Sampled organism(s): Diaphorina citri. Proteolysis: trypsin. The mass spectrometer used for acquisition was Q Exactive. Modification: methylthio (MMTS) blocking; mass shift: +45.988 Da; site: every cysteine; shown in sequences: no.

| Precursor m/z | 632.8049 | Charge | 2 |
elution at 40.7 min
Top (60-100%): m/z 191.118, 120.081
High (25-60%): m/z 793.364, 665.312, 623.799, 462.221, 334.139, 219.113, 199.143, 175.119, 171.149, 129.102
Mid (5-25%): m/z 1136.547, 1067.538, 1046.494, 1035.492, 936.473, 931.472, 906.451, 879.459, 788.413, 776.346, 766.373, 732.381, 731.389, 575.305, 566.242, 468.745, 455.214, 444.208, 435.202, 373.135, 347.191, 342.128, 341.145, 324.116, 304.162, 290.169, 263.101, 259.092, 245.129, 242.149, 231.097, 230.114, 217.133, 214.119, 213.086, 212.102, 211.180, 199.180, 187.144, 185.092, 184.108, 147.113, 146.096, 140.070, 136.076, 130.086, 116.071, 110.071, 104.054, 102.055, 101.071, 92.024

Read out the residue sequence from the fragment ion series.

Precursor: m/z 632.8049; charge: 2+; neutral mass: 1263.595 Da.

For the y series, read from the C-terminus and start from water plus a proton (19.018):
y1 175.119: +156.101 = R
y2 304.162: +129.043 = E
y3 435.202: +131.040 = M
y4 566.242: +131.040 = M
y5 665.312: +99.070 = V
y6 793.364: +128.052 = Q
y7 906.451: +113.087 = L/I
y8 1035.492: +129.041 = E
y9 1136.547: +101.055 = T
From the last y ion up to MH+: 128.06 = Q

Peptide matched to the spectrum: QTELQVMMER, computed mass 1263.595 Da. Telling L from I takes more than these masses.

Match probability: 99%
Matched peaks: 101.071 [a1+] | 102.055 [E immonium] | 104.054 [M immonium] | 175.119 [y1+] | 212.102 [b2-H2O+] | 213.086 [b2-NH3+] | 230.114 [b2+] | 304.162 [y2+] | 341.145 [b3-H2O+] | 342.128 [b3-NH3+] | 435.202 [y3+] | 455.214 [b4-NH3+] | 566.242 [y4+] | 623.799 [precursor-H2O++] | 665.312 [y5+] | 776.346 [y6-NH3+] | 793.364 [y6+] | 906.451 [y7+] | 1035.492 [y8+] | 1136.547 [y9+]